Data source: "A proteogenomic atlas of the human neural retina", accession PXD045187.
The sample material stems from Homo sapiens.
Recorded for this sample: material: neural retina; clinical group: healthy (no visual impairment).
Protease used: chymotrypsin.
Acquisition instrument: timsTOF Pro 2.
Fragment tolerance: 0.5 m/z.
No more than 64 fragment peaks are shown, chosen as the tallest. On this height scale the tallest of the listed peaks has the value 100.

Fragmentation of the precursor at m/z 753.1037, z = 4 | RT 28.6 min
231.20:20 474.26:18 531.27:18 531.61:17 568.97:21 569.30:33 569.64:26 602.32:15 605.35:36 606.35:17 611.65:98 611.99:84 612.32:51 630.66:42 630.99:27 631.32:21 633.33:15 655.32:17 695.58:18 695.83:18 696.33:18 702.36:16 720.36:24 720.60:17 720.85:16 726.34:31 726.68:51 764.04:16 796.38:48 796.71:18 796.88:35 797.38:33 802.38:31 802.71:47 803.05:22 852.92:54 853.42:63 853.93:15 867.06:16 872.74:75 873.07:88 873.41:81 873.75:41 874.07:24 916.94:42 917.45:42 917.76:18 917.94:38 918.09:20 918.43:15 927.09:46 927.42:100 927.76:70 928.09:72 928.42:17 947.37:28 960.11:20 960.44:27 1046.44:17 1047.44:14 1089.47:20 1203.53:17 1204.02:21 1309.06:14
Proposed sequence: KPSDEHKTDLNPDNLQGGDDLDPNYVL
Match probability: 0.90
Modifications: none
Precursor mass error: -4.7 ppm
Explained intensity: 40%
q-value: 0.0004
From protein: Creatine kinase B-type (CKB, P12277)
Location: 101-127
Order not shown by the fragments: K1-N11, P12-N14, G18-D20, P23-N24
Peak annotations: 231.20 is y2, 531.61 is b14³⁺, 569.30 is b15³⁺, 605.35 is y5, 606.35 is y5 13C, 611.65 is b16³⁺, 630.66 is b17³⁺, 633.33 is b11²⁺, 702.36 is y6-H2O, 720.36 is y6, 726.68 is b20³⁺, 796.38 is b14²⁺, 802.71 is b22³⁺, 852.92 is b15²⁺, 873.07 is b24³⁺, 916.94 is b16²⁺, 927.42 is b25³⁺, 960.44 is b26³⁺, 1046.44 is y9-NH3, 1047.44 is y9-NH3 13C, 1089.47 is b20²⁺, 1203.53 is b22²⁺, 1309.06 is b24²⁺